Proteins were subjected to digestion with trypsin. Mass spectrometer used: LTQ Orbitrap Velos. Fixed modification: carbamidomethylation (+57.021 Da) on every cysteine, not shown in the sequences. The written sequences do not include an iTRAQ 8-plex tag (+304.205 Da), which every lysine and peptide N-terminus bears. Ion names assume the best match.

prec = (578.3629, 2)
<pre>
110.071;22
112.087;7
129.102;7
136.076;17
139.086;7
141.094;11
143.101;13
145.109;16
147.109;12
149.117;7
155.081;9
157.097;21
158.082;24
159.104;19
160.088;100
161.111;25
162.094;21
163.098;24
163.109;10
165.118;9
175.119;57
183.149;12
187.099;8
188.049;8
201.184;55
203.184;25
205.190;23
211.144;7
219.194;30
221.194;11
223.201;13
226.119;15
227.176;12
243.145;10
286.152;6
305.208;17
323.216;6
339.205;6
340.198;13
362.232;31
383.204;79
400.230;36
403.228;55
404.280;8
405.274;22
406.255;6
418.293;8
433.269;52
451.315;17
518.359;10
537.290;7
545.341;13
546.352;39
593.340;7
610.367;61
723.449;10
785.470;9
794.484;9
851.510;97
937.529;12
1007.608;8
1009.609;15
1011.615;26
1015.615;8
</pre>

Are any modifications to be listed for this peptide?
No.

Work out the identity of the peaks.
175.119 y(1); 400.230 y(4); 610.367 y(6); 723.449 y(7); 794.484 y(8); 362.232 b(1); 433.269 b(2); 546.352 b(3); 286.152 y(3)-NH3; 383.204 y(4)-NH3; 593.340 y(6)-NH3; 405.274 a(2); 518.359 a(3); 226.119 internal-PGA; 112.087 immonium R-NH3

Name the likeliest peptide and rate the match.
GAIPIPGAR
Probability: 99%

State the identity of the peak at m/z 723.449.
It is y(7) at m/z 723.449: the last 7 residues (IPIPGAR), charge 1+.

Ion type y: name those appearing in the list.
y1, y4, y6, y7 and y8.

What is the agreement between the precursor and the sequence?
By calculation the m/z is 578.3612, which means an error of +2.9 ppm.